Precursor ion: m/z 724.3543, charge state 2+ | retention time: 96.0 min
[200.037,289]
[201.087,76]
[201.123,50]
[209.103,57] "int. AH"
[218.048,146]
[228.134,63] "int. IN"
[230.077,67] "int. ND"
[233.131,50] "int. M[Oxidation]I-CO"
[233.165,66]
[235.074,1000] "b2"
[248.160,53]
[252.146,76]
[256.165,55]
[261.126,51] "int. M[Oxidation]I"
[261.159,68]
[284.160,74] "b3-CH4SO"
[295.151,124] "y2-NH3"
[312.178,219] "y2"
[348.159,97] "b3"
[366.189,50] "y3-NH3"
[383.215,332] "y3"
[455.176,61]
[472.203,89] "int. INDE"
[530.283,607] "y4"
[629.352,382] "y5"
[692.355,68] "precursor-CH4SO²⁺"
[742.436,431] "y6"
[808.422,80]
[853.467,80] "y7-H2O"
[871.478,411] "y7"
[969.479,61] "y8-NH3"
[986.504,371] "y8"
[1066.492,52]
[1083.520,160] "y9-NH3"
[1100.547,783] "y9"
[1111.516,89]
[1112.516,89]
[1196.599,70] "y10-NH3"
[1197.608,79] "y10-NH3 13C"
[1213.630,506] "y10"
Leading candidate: SM[Oxidation]INDELVFAHR, probability 99%
Modifications: oxidation on M2
Elemental formula: C62H98N18O20S
Monoisotopic mass: 1446.6925 Da
Explained intensity: 83%
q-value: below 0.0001
Residues whose order the peaks leave open: S1-M2, H11-R12

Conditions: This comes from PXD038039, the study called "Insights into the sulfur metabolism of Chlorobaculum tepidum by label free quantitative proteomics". Species sampled: Chlorobaculum tepidum TLS. The sample was digested using trypsin. Fragmentation mode: HCD.